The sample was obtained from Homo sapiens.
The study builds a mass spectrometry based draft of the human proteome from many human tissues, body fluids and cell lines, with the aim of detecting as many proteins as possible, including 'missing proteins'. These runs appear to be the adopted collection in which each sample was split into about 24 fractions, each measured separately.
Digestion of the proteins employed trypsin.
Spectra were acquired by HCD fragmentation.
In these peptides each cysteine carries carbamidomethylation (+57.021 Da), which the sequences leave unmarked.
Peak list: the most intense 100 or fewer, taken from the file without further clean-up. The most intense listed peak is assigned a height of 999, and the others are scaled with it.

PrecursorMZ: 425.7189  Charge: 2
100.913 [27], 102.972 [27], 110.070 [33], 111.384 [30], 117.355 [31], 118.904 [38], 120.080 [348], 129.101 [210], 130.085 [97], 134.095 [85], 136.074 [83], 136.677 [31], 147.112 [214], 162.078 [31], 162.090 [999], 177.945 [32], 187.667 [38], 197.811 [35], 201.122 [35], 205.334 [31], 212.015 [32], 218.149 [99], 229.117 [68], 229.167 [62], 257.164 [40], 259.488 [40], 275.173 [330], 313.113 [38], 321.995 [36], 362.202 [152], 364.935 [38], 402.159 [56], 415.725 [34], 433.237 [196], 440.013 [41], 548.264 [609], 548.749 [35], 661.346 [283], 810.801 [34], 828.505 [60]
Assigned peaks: y1+ +K at 147.11; y2+ +A at 218.15; y3+ +G at 275.17; y4+ +S at 362.20; y5+ +A at 433.24; y6+ +D at 548.26; y7+ +L at 661.35; y1-H2O+ at 129.10; y1-NH3+ at 130.09; y2-NH3+ at 201.12; a1+ at 162.09; LD internal at 229.12; imm. F at 120.08
Candidate: (ac)-FLDASGAK (0.99)
PTMs: acetylation on the N-terminus; Chemical formula: C38H59N9O13; Taxon: Homo sapiens; Neutral mass: 849.423 Da; Order not fixed by the main ion series: none